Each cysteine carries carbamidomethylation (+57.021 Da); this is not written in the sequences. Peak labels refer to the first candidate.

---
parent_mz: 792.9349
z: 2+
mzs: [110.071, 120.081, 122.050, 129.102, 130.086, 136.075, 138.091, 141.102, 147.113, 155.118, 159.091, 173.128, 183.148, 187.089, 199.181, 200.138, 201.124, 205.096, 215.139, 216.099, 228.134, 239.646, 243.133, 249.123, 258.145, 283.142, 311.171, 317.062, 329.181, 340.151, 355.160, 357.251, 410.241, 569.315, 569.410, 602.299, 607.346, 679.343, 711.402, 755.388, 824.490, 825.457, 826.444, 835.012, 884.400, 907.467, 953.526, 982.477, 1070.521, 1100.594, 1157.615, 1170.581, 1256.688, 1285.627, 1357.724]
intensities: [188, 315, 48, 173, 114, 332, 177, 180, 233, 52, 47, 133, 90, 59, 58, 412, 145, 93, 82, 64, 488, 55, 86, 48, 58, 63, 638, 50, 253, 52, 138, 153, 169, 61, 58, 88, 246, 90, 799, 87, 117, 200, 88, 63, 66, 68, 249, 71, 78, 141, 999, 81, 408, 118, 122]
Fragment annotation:
immonium F: 120.08
y1-18: 129.10
y1-17: 130.09
y1: 147.11
int TV-28: 173.13
a2: 200.14
int TV: 201.12
int GF: 205.10
int LT: 215.14
b2: 228.13
int EL: 243.13
int TVG: 258.15
b3-18: 311.17
b3: 329.18
int PQE: 355.16
y3: 357.25
b4-18: 410.24
y6: 711.40
y7: 824.49
y8: 953.53
y9: 1100.59
y10: 1157.62
y11: 1256.69
y12: 1357.72
Matches:
#1 NLTVGFELPQEPLK [confident, 99%]
PTMs: none
Chemical formula: C73H117N17O22
Calculated mass: 1583.8559 Da
Precursor mass error: -0.4 ppm
Intensity explained: 68%
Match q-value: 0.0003

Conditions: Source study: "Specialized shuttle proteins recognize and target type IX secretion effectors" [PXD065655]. Species sampled: Flavobacterium johnsoniae. Conditions of this sample: strain: CJ1827 (streptomycin-resistant derivative of ATCC 17061); material: cell lysate; medium: Casitone Yeast Extract (CYE); extract: anti-GFP co-immunoprecipitation after DSSO cross-linking. The proteins underwent trypsin digestion. The spectra were recorded on Q Exactive Plus. Note that fragments of known charge are reported as if singly charged.